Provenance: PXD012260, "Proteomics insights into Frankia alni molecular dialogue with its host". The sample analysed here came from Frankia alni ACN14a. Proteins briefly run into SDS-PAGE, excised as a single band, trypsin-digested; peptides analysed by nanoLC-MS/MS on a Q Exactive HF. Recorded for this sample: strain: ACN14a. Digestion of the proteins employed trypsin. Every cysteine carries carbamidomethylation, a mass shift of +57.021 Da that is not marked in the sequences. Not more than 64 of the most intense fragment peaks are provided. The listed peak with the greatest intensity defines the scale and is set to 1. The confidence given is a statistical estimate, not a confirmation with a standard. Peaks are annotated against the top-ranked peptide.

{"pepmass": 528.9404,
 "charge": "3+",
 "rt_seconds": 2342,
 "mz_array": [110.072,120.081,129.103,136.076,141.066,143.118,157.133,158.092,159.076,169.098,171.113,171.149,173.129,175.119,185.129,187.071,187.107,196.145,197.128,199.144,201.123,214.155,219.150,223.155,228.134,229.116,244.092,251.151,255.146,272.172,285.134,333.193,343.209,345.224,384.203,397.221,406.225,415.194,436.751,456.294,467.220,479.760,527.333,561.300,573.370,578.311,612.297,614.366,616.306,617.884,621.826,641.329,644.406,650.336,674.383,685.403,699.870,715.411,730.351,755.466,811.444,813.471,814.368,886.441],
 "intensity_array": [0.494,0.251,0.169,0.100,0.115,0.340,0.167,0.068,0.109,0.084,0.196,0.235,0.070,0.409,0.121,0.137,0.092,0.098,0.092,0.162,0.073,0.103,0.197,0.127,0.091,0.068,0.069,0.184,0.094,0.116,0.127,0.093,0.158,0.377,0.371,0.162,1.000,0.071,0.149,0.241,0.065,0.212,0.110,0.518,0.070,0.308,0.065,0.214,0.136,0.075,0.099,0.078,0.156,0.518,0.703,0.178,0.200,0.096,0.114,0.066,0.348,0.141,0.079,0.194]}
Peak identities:
- 175.119: y1 +R
- 272.172: y2 +P
- 343.209: y3 +A
- 456.294: y4 +L
- 527.333: y5 +A
- 614.366: y6 +S
- 685.403: y7 +A
- 813.471: y9 +GA
- 199.144: b2 +VV
- 158.092: y1-NH3
- 255.146: y2-NH3
- 171.149: a2
First choice: VVVDCAQGAASALAPR
Posterior probability: 0.90
Mods: only the fixed ones | Molecular formula: C66H113N21O22S | Monoisotopic mass: 1583.8090 Da | Precursor mass error: -6.1 ppm | Share of listed intensity explained: 18% | Bonds covered: 9 of 15 | Organism: Frankia alni | Observed mass: 1583.799 Da | Stretches of unproven order: V3-Q7, G8-A9
Likely also present: AVGVNPADWK (2+), giving b2 171.113, b3 228.134, y2 333.193, y5 616.306, y6 730.351, y8 886.441